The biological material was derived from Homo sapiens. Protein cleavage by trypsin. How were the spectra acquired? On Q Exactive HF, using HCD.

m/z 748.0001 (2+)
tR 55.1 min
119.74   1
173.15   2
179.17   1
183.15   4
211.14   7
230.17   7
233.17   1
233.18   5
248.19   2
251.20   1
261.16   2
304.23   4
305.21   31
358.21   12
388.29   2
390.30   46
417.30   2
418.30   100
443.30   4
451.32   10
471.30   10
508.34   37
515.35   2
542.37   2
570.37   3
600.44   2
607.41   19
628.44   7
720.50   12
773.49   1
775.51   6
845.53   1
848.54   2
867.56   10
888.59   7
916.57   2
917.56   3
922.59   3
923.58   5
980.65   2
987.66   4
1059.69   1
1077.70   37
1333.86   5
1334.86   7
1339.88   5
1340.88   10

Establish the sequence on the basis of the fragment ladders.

Charge 2+ and m/z 748.0001 put the neutral mass of the precursor at 1493.986 Da.

y series, reading in from the C-terminus, initial value water plus a proton (19.018):
y1 451.32: +432.30 = K(+304.21)
y2 508.34: +57.02 = G
y3 607.41: +99.07 = V
y4 720.50: +113.09 = L/I
y5 867.56: +147.06 = F
y6 980.65: +113.09 = L/I
y7 1077.70: +97.05 = P
Going from the last y ion to the whole peptide (MH+): 417.29 = L/I with the terminal +304.21

b ions, from the N-terminus, starting at a proton (1.007):
b1 418.30: +417.29 = L/I with the terminal +304.21
b2 515.35: +97.05 = P
b3 628.44: +113.09 = L/I
b4 775.51: +147.07 = F
b5 888.59: +113.08 = L/I
b6 987.66: +99.07 = V
Interval from the last b ion to the full peptide (MH+ less H2O): 489.32 = tentatively G + K(+304.21), order unknown

The matching sequence is (+304.21)-IPLFLVGK(+304.21), which has a calculated mass of 1493.983 Da. Note that the steps do not separate L from I.

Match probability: 0.99
What each peak is: int PL-CO = 183.15; int PL = 211.14; int LF-CO = 233.17; int LF = 261.16; tag ion = 305.21; int PLF = 358.21; a1 = 390.30; b1 = 418.30; y1 = 451.32; int PLFL = 471.30; y2 = 508.34; b2 = 515.35; int PLFLV = 570.37; a3 = 600.44; y3 = 607.41; b3 = 628.44; y4 = 720.50; b4 = 775.51; y5 = 867.56; b5 = 888.59; y6 = 980.65; b6 = 987.66; y7 = 1077.70